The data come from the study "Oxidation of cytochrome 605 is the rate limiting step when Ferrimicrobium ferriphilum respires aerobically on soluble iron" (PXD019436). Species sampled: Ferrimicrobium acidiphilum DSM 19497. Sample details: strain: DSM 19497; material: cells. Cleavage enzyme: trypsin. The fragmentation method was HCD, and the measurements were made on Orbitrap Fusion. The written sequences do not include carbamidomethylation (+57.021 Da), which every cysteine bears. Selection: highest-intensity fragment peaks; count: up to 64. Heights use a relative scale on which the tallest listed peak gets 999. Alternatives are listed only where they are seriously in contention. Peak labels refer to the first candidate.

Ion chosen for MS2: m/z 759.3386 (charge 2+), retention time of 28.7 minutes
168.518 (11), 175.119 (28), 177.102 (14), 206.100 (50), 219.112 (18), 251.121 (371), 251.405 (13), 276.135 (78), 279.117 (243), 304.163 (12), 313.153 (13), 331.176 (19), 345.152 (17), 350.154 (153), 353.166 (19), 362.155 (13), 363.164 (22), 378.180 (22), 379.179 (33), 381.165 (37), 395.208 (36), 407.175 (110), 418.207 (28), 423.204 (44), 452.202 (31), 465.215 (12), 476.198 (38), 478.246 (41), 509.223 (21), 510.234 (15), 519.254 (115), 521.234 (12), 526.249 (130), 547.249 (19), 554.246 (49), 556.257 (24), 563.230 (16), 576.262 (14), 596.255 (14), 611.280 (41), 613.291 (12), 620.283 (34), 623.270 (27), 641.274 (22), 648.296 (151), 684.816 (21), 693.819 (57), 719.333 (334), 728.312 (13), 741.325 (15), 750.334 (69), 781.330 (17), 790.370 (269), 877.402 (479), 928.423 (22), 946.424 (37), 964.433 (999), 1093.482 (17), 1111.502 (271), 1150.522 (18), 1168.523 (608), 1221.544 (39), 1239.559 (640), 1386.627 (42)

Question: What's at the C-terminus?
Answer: Arginine, R.

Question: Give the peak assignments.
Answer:
175.119 y1
219.112 internal FA
251.121 a2
276.135 internal FAG
279.117 b2
304.163 y2
350.154 b3
363.164 internal AGFS
379.179 a4
407.175 b4
418.207 y3
423.204 internal FAGF
519.254 y4
526.249 a5
547.249 y10-H2O++
554.246 b5
556.257 y10++
611.280 y12-H2O++
620.283 y12++
623.270 b6-H2O
641.274 b6
648.296 y5
684.816 y13-H2O++
693.819 y13++
719.333 y6
728.312 b7
750.334 prec-H2O++
781.330 b8-H2O
790.370 y7
877.402 y8
946.424 y9-H2O
964.433 y9
1093.482 y10-H2O
1111.502 y10
1150.522 y11-H2O
1168.523 y11
1221.544 y12-H2O
1239.559 y12
1386.627 y13

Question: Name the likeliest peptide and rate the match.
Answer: MFAGFSSAAETNER [confident, 99%]

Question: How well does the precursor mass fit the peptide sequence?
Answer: By calculation the m/z is 759.3381, which means an error of +0.7 ppm.